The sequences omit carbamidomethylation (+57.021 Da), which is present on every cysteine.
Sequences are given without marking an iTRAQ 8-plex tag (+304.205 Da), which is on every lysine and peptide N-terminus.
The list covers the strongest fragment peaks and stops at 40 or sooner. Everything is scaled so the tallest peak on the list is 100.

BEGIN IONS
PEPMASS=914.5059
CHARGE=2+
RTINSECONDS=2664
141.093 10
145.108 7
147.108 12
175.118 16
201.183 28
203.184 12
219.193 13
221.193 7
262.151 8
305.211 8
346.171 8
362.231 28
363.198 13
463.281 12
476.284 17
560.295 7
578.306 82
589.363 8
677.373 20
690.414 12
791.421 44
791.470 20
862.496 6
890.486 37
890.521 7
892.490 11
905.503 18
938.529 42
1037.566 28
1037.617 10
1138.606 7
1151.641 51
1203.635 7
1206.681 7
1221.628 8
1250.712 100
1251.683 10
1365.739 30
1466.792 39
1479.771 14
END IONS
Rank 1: GTDVNVFTTILTSR
Match probability: 99%
Not ruled out: none in contention
Formula: C73[13C]7H134N21[15N]O26 | Monoisotopic mass: 1827.0045 Da | Precursor mass error: -4.0 ppm | Intensity explained: 81% | Cleavages seen: 13 of 13 | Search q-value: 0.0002 | Measured neutral mass: 1826.997 Da
Fragment matches:
| m/z | ion |
|---|---|
| 175.12 | y1 |
| 262.15 | y2 |
| 305.21 | whole tag |
| 346.17 | y3-17 |
| 362.23 | b1 |
| 363.20 | y3 |
| 463.28 | b2 |
| 476.28 | y4 |
| 560.30 | b3-18 |
| 578.31 | b3 |
| 589.36 | y5 |
| 677.37 | b4 |
| 690.41 | y6 |
| 791.42 | b5 |
| 791.47 | y7 |
| 862.50 | a6 |
| 890.49 | b6 |
| 905.50 | prec-18^2 |
| 938.53 | y8 |
| 1037.57 | b7 |
| 1138.61 | b8 |
| 1151.64 | y10 |
| 1221.63 | b9-18 |
| 1250.71 | y11 |
| 1365.74 | y12 |
| 1466.79 | y13 |

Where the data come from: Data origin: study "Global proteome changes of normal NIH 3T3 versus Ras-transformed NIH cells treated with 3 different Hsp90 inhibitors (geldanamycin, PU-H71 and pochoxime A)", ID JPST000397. The analysed material came from Mus musculus. Peptides were generated by digestion with trypsin. Spectra from TripleTOF 5600.